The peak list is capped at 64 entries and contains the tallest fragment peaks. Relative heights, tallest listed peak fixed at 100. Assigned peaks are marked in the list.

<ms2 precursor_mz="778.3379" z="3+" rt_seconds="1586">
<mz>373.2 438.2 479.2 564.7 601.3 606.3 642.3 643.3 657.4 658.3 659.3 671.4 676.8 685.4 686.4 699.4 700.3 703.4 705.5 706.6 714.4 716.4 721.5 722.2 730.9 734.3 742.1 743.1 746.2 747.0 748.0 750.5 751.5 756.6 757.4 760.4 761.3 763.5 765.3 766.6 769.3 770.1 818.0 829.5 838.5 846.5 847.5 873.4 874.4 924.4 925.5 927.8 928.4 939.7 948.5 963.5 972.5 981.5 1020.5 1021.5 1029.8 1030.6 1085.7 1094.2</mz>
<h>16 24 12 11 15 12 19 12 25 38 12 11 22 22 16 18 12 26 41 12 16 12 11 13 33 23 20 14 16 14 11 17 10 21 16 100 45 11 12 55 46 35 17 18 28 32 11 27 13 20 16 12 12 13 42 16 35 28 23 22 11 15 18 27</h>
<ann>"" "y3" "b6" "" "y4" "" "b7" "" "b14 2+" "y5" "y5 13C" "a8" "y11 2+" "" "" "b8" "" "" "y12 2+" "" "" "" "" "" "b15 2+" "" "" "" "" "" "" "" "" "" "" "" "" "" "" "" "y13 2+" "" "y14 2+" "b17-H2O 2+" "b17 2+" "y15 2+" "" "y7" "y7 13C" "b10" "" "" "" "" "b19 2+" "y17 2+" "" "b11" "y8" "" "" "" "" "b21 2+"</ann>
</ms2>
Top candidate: GGGHVAYGPQGN[Deamidated]GC[Carbamidomethyl]FSQGYYQK - strong
Modifications: deamidation on N12 and carbamidomethylation on C14 | Calculated mass: 2331.9967 Da | Backbone bonds with an ion: 13 of 21 | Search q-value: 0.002

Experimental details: Sample details: run type: standard; material: synthetic tryptic peptide pool. For these measurements the instrument was Orbitrap Fusion ETD and fragmentation was done by CID. Expect fragment mass errors of up to 0.5 m/z. No biological sample was used; the peptides were synthesised.